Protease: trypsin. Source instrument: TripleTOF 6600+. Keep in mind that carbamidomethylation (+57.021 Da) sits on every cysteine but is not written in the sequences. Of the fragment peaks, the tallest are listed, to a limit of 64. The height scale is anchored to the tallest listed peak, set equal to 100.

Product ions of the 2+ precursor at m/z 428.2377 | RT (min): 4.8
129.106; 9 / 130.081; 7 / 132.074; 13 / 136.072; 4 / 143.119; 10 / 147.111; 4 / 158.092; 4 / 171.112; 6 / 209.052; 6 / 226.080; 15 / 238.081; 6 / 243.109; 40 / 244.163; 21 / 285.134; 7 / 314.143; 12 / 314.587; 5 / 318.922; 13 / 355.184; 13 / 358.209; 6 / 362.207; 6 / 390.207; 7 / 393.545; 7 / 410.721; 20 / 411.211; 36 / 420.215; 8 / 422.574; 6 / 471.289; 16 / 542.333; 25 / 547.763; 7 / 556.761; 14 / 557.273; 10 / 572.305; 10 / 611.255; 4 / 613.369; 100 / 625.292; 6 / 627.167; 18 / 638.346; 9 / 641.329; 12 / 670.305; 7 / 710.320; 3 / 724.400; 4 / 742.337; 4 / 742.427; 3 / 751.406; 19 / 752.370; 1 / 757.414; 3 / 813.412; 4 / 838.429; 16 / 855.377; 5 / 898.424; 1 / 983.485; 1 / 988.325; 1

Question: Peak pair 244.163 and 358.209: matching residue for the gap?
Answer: Gap: 114.046 | Match: asparagine (N) | Residue mass: 114.043

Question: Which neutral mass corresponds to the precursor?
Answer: 854.461 Da, found by subtracting 1.00728 from the m/z and multiplying the difference by 2.

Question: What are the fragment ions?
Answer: 147.111 = y_1, 226.080 = b_2-NH3, 243.109 = b_2, 244.163 = y_2, 314.143 = b_3, 358.209 = y_3, 471.289 = y_4, 542.333 = y_5, 613.369 = y_6, 724.400 = y_7-NH3

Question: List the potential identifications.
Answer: NQAALNPK
Estimated probability: 99%

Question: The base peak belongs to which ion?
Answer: The ion y_6 gives the peak at m/z 613.369; it corresponds to the last 6 residues (AALNPK), charge 1+.